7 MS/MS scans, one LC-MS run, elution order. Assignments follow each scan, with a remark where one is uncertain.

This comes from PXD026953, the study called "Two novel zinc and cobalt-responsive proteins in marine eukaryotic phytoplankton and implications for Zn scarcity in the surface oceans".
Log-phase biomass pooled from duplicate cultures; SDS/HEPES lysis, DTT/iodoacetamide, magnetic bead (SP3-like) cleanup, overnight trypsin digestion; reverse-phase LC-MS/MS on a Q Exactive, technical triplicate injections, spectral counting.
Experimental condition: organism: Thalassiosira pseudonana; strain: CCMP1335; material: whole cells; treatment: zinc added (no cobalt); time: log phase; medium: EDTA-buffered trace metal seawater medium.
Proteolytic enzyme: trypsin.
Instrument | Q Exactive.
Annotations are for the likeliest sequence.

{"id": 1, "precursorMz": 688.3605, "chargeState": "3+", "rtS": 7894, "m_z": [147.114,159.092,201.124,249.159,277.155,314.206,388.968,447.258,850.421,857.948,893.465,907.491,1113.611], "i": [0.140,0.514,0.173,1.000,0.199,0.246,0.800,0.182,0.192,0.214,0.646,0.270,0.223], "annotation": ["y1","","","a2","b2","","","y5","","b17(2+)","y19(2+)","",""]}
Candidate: YLAGAIDNGEKPMAAIVGGSK via the M+1 peak
How sure: 60%

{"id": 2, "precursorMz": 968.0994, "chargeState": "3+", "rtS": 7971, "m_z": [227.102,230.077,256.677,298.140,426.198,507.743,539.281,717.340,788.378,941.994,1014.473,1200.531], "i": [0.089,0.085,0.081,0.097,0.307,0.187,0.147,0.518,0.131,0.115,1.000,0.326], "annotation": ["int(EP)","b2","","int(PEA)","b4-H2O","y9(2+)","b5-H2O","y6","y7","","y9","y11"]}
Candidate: DNLTLWTSDQAADAEAGEPEAPSEEK(me)N
How sure: 20%
Other candidates: DNLTLWTSDQAADAEAGEPEAPSE(me)EKN, probability 10%; DNLTLWTSDQAADAEAGEPEAPSEE(me)KN, probability 10%
Too few site-determining ions to place the modification firmly.

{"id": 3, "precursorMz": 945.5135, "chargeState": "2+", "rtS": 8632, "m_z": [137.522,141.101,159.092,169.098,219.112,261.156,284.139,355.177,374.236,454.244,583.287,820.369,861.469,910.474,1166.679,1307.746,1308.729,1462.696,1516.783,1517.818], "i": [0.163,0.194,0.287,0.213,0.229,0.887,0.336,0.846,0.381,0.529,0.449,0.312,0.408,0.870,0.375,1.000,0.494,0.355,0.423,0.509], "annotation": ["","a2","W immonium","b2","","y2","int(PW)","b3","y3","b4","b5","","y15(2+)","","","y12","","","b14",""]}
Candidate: APWVEPLRGPNGLD(me)INK
How sure: 25%
Other candidates: APWVEPLR(me)GPNGLDINK, probability 10%
Too few site-determining ions to place the modification firmly.

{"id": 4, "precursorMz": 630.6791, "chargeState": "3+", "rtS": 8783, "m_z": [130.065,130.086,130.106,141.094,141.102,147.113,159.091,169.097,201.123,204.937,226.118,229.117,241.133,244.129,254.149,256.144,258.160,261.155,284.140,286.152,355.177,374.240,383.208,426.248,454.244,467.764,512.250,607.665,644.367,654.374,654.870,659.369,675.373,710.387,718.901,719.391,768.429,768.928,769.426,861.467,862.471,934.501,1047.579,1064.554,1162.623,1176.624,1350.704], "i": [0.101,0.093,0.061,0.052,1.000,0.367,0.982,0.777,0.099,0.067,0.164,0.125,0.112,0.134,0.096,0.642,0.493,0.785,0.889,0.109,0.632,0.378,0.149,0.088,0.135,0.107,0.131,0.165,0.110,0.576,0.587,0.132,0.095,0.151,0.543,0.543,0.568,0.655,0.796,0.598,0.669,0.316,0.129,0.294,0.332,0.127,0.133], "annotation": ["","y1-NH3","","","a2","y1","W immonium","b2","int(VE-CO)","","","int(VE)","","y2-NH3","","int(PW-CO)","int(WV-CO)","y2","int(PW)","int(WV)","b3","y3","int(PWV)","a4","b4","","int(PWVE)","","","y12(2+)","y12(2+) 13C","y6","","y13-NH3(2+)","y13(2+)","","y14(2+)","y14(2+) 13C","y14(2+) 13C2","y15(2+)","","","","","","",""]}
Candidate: APWVEPLR(me)GPNGLDINK
How sure: 75%
Other candidates: APWVEPLRGPNGLD(me)INK, probability 10%
Too few site-determining ions to place the modification firmly.

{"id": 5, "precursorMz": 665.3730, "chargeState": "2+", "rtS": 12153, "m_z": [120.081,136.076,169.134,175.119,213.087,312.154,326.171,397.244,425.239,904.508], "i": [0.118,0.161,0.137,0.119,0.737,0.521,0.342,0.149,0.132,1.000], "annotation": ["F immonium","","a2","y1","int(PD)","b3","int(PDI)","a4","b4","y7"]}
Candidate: VPDIPFQMLLR via the M+1 peak
How sure: 75%

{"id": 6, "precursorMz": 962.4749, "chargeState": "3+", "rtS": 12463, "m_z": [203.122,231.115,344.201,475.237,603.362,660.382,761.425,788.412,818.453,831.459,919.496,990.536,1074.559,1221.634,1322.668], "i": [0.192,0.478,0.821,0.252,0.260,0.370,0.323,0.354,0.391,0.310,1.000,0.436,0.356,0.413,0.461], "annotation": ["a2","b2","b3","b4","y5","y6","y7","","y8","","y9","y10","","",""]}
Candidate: VMLMPEEDPKTDYIMVATGTGIAPFR via the M+3 peak
How sure: 90%

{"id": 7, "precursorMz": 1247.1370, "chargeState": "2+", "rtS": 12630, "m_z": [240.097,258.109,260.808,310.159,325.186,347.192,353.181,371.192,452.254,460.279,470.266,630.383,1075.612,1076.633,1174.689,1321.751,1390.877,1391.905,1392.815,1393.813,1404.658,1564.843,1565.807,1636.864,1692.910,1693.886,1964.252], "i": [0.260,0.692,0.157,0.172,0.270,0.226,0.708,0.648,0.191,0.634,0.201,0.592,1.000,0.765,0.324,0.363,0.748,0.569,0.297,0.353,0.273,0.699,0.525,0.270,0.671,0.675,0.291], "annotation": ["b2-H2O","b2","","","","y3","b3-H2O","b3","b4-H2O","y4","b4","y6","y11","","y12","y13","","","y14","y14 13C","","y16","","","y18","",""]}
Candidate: EQLVDTNGAGDAFVGGFLAGLLAEK via the M+1 peak
How sure: 85%
Other candidates: EQLVDTN(deam)GAGDAFVGGFLAGLLAEK, probability 10%
Either deamidation, or the instrument picked a heavier isotope.